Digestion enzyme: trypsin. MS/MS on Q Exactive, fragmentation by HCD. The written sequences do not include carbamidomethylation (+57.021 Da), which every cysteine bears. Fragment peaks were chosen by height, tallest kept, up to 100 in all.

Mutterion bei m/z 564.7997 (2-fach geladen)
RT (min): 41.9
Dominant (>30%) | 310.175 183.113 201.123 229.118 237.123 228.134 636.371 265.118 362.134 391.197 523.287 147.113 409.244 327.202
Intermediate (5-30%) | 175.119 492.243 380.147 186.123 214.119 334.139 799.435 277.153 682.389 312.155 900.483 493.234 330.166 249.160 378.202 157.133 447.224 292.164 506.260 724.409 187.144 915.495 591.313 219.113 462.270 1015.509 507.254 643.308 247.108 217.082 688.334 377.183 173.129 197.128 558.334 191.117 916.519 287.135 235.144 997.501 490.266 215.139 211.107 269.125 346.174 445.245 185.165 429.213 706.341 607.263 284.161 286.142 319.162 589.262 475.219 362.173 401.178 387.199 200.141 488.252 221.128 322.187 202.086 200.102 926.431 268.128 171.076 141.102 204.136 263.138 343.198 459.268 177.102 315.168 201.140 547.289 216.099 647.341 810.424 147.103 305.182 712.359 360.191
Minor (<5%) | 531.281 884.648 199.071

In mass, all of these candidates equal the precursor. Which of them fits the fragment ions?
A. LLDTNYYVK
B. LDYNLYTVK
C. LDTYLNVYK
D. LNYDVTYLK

The answer is C, LDTYLNVYK. Compare the matched b and y ions: 3 for A, 4 for B, 11 for C and 5 for D.

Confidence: almost certain
Annotation: y2 at 310.175, a2 at 201.123, b2 at 229.118, y5 at 636.371, DTY-18 internal at 362.134, YLN internal at 391.197, y4 at 523.287, y1 at 147.113, y3 at 409.244, LNV internal at 327.202, TYLN internal at 492.243, DTY internal at 380.147, y6 at 799.435, b3-18 at 312.155, y7 at 900.483, b4 at 493.234, b3 at 330.166, TYL internal at 378.202, y2-18 at 292.164, y4-17 at 506.260, y8 at 1015.509, NVY internal at 377.183, y8-18 at 997.501, YLNV internal at 490.266, b2-18 at 211.107, b4-18 at 475.219, TYL-18 internal at 360.191